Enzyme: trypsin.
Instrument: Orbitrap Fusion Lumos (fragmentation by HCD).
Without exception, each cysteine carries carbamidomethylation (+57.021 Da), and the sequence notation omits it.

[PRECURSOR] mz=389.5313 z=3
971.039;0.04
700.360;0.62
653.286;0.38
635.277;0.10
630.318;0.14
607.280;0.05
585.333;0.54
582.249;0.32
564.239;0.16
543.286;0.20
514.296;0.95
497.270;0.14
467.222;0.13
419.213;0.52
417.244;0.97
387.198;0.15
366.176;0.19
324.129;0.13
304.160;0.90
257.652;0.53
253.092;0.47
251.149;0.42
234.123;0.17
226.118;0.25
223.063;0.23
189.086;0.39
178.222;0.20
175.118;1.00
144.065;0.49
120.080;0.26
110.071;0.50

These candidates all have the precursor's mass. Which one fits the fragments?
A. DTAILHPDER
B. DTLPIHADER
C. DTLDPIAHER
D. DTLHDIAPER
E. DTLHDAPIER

It is E, DTLHDAPIER.

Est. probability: 0.99
Annotation:
175.118 y(1)
304.160 y(2)
417.244 y(3)
514.296 y(4)
257.652 y(4)++
585.333 y(5)
700.360 y(6)
419.213 y(7)++
467.222 b(4)
582.249 b(5)
653.286 b(6)
497.270 y(4)-NH3
564.239 b(5)-H2O
635.277 b(6)-H2O
189.086 a(2)
251.149 internal LH
253.092 internal HD
324.129 internal HDA
366.176 internal LHD
110.071 imm(H)